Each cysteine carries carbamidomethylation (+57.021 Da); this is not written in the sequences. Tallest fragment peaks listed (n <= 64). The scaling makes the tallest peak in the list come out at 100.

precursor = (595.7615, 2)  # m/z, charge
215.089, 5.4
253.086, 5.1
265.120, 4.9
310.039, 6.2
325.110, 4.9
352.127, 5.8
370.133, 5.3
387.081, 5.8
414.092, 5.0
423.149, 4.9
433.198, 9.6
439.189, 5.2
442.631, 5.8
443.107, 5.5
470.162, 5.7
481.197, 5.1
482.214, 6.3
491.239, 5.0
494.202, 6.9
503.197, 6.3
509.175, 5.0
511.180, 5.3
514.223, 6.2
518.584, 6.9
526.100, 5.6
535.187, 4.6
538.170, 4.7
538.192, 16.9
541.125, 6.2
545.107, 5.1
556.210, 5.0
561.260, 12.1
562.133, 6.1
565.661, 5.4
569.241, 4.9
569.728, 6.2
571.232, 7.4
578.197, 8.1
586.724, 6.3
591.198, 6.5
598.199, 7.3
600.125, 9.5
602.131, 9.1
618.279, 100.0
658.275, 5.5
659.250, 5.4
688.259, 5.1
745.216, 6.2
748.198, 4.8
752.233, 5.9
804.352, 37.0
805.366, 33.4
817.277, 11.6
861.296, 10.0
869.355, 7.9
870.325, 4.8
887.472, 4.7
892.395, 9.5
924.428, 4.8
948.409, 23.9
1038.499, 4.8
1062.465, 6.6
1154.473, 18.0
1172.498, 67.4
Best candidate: QNGSWGQEER
Confidence: 99%
Also possible: none close
Calculated monoisotopic mass: 1189.5112 Da
Share of listed intensity explained: 33%
Annotation:
- 370.133: b4-NH3
- 433.198: y3
- 556.210: b5-NH3
- 561.260: y4
- 618.279: y5
- 804.352: y6
- 869.355: b8-H2O
- 870.325: b8-NH3
- 948.409: y8
- 1062.465: y9

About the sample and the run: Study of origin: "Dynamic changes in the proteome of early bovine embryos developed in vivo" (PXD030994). The sample under study is from Bos taurus. Recorded for this sample: strain: Holstein (donor dams); material: pooled embryos; setting: developed in vivo; time: blastocyst. Digestion was done with trypsin. Tandem mass spectra were obtained on timsTOF Pro.